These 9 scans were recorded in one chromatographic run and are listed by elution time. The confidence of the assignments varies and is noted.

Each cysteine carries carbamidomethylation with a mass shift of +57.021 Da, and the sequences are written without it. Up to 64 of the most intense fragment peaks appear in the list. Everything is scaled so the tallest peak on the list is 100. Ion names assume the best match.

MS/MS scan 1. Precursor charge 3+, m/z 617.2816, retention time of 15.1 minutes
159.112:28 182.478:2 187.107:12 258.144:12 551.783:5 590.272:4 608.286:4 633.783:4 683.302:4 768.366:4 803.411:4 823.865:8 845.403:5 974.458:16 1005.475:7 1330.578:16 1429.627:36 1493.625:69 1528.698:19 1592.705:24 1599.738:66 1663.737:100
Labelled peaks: y10 at 1330.578 | y11 +Y at 1493.625 | y12 +V at 1592.705 | y13 +A at 1663.737 | b2 +SV at 187.107 | b3 +A at 258.144 | y11-CH4SO at 1429.627 | y12-CH4SO at 1528.698 | y13-CH4SO at 1599.738 | y13-NH3²⁺ at 823.865 | a2 at 159.112
Candidate sequences:
1. SVAVYSEQDKM[+15.9949]HM[+15.9949]HR | 0.90
Molecular formula: C76H120N24O26S2
Mass error: -0.9 ppm
Matched intensity: 87%
Bonds covered: 4 of 14
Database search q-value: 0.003

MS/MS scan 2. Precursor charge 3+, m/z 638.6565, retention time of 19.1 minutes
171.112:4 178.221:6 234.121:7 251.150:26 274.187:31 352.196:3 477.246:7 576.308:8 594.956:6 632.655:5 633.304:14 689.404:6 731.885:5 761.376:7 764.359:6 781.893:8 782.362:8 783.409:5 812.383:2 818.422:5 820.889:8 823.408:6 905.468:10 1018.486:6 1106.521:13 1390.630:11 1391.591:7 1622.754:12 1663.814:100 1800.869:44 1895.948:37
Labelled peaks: y2 +VR at 274.187 | y6 at 761.376 | y8 +EQ at 1018.486 | y13²⁺ at 781.893 | y14 +T at 1663.814 | y15 +H at 1800.869 | b2 +LH at 251.150 | b3 +T at 352.196 | b7 at 783.409 | b14²⁺ at 820.889 | y14-H2O²⁺ at 823.408 | b14-H2O at 1622.754 | b14-NH3²⁺ at 812.383 | p-H2O³⁺ at 632.655
Candidate sequences:
1. LHTTTQTLEQKEDDVR | 0.90
Molecular formula: C79H132N24O31
Mass error: -0.7 ppm
Matched intensity: 62%
Bonds covered: 7 of 15
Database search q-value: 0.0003

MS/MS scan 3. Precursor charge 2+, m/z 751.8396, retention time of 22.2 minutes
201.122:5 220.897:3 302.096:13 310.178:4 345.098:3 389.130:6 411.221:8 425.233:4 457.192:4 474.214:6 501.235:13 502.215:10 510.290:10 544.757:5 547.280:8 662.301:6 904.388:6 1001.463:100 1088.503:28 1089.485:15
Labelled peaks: y5 at 547.280 | y6 +D at 662.301 | y9 +PNQ at 1001.463 | y9²⁺ at 501.235 | y10 +S at 1088.503 | y10²⁺ at 544.757 | b3 +GED at 302.096 | b5 +LS at 502.215 | int. LS at 201.122
Candidate sequences:
1. GEDLSPNQDGSIDR | 0.90
Molecular formula: C59H95N19O27
Mass error: +0.1 ppm
Matched intensity: 73%
Bonds covered: 5 of 13
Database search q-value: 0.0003

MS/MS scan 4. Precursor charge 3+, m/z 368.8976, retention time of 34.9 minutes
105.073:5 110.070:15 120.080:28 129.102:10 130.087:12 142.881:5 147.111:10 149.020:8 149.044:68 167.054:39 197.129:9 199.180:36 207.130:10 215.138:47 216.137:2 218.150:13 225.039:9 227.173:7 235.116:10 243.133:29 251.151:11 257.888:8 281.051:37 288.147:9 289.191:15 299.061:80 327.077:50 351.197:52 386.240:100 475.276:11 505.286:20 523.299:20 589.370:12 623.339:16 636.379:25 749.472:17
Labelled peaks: y1 +K at 147.111 | y2 +A at 218.150 | y3 +A at 289.191 | y4 +P at 386.240 | y5 +H at 523.299 | y6 +I at 636.379 | y7 +I at 749.472 | b2 +LL at 227.173 | y1-H2O at 129.102 | y1-NH3 at 130.087 | a2 at 199.180 | Imm-H at 110.070
Candidate sequences:
1. LLEIIHPAAK | 0.99
Molecular formula: C52H89N13O13
Mass error: +0.6 ppm
Matched intensity: 33%
Bonds covered: 8 of 9
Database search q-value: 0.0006

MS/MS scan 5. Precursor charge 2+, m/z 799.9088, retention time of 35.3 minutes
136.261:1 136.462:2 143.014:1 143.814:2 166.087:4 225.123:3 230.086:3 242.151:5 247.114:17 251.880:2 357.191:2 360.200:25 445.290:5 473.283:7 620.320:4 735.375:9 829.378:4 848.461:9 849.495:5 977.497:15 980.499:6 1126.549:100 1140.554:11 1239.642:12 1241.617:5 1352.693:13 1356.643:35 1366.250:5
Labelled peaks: y7 at 829.378 | y10 +PTV at 1126.549 | y11 +L at 1239.642 | y11²⁺ at 620.320 | b2 +VM[+15.9949] at 247.114 | b3 +I at 360.200 | b4 +L at 473.283 | a4 at 445.290
Candidate sequences:
1. VM[+15.9949]ILPTVTDEEAHK | 0.90
Molecular formula: C69H115N17O24S
Mass error: +0.6 ppm
Matched intensity: 56%
Bonds covered: 4 of 13
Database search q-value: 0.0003

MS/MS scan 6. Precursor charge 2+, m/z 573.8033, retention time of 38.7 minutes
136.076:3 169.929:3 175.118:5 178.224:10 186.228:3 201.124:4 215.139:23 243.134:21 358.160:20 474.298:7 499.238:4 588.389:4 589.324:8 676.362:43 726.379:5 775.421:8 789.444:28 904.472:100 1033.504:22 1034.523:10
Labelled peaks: y1 +R at 175.118 | y4 +SIV at 474.298 | y5 +D at 589.324 | y6 +S at 676.362 | y7 +L at 789.444 | y8 +D at 904.472 | y9 +E at 1033.504 | b2 +LE at 243.134 | b3 +D at 358.160 | a2 at 215.139 | int. LS at 201.124
Candidate sequences:
1. LEDLSDSIVR | 0.99
Molecular formula: C48H83N13O19
Mass error: -0.7 ppm
Matched intensity: 85%
Bonds covered: 7 of 9
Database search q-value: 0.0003

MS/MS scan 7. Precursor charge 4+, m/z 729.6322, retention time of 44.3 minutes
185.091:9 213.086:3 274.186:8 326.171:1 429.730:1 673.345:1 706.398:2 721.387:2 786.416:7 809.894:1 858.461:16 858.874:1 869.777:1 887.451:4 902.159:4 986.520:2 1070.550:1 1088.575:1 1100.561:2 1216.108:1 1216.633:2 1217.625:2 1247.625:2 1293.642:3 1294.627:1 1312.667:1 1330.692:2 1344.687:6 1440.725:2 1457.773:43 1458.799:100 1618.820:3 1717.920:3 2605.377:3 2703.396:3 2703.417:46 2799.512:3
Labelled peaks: y2 +VR at 274.186 | y8 at 858.461 | y8²⁺ at 429.730 | y25 at 2703.417 | b2 +DP at 213.086 | b25-H2O²⁺ at 1312.667 | a2 at 185.091 | int. VEP at 326.171
Candidate sequences:
1. DPPEGDVIRPSNVEPIDVKPTVTADVR | 0.60
Likely co-fragmented peptide: IPFNVTPGSEQIR (2+), giving y8 at 887.451 | y9 at 986.520 | y10 at 1100.561 | y11 at 1247.625 | y12 at 1344.687

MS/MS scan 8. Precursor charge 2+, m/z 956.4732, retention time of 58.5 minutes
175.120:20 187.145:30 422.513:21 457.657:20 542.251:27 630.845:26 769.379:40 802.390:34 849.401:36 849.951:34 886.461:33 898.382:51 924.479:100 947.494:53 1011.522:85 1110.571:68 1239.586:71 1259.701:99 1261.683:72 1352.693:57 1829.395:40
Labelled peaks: y1 +R at 175.120 | y6 at 769.379 | y9 +VIE at 1110.571 | y11 +LE at 1352.693 | y14²⁺ +TDE at 849.401 | b7 at 802.390 | b5-H2O at 542.251 | a2 at 187.145 | p-CH4SO²⁺ at 924.479
Candidate sequences:
1. TLTDELEVIEGM[+15.9949]KFDR | 0.90
Molecular formula: C82H134N20O30S
Mass error: +1.2 ppm
Matched intensity: 40%
Bonds covered: 5 of 15
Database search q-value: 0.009

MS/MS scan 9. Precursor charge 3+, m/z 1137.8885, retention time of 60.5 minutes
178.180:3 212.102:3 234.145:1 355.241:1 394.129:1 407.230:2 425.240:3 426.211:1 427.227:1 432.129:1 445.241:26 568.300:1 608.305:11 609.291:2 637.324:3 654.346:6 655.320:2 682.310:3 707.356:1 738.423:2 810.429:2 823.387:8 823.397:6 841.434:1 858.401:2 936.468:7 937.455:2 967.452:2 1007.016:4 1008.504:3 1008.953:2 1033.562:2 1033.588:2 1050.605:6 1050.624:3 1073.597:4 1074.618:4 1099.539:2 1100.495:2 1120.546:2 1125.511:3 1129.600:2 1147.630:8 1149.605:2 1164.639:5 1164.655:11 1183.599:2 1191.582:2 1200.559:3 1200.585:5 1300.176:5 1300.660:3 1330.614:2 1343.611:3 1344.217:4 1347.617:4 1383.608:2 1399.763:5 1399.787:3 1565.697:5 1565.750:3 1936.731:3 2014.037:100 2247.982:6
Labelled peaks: y2 +SK at 234.145 | y4 +PN at 445.241 | y5 +Y at 608.305 | y7 +SQ at 823.397 | y8 +L at 936.468 | y9 +Y at 1099.539 | y10 +T at 1200.585 | y11 +M[+15.9949] at 1347.617 | y13 +SM at 1565.697 | y19 at 2247.982 | b9 at 1050.624 | b10 +N at 1164.655 | y4-H2O at 427.227 | y11-NH3 at 1330.614 | y23-NH3²⁺ at 1343.611 | b9-NH3 at 1033.588 | b10-NH3 at 1147.630 | int. PEELV at 568.300
Candidate sequences:
1. QLIKPEELVNPNVDEQSMM[+15.9949]TYLSQYPNSK | 0.85
2. QLIKPEELVNPNVDEQSM[+15.9949]MTYLSQYPNSK | 0.05
Same sequence; the site is what is uncertain.
Molecular formula: C148H235N37O51S2
Mass error: +1.8 ppm
Matched intensity: 32%
Bonds covered: 11 of 28
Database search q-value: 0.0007

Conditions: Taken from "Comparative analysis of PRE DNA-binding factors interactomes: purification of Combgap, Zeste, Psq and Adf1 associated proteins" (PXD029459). In terms of species, the sample is from Drosophila melanogaster. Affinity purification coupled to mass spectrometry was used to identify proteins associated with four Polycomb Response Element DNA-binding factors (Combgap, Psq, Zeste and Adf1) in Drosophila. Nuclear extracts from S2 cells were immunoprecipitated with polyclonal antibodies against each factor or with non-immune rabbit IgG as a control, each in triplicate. Sample details: strain: S2 cells; material: nuclear extract; extract: immunoprecipitation eluate. Proteolysis was carried out with trypsin. Mass spectrometer used: Orbitrap Fusion Lumos.